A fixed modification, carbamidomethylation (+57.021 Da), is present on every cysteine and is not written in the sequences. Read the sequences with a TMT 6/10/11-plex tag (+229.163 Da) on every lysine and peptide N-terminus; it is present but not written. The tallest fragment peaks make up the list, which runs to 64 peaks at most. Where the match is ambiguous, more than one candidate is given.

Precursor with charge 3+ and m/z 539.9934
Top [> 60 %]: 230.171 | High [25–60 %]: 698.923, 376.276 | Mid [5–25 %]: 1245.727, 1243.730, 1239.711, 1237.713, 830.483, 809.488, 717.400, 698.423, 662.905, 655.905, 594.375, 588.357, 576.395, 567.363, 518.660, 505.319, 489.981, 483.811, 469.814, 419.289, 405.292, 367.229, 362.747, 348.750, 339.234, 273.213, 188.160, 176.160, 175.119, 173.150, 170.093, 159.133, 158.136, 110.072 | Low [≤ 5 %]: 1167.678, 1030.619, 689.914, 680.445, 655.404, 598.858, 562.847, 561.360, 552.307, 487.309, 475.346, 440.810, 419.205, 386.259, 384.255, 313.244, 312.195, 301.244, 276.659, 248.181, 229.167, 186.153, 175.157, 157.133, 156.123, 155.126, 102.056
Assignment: HKLEM(ox)EK (99%)
Molecular formula: C63[13C]12H127N14[15N]3O19S
Calculated monoisotopic mass: 1616.9528 Da
Error: +3.4 ppm
Bonds covered: 6 of 6
Taxon: Mus musculus
Peak identities:
230.171 → intact tag
376.276 → y1
518.660 → precursor-CH4SO+++
110.072 → immonium H
367.229 → b1
588.357 → y3-CH4SO
339.234 → a1
362.747 → b2++
830.483 → y5-CH4SO
483.811 → b4++
717.400 → y4-CH4SO
505.319 → y2
419.289 → b3++
809.488 → precursor++
487.309 → y2-H2O
102.056 → immonium E

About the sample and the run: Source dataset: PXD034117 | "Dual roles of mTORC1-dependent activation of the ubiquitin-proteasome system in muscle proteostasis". Sample origin: Mus musculus. The sample: material: skeletal muscle. Protein cleavage by trypsin. Mass spectrometer: Q Exactive HF.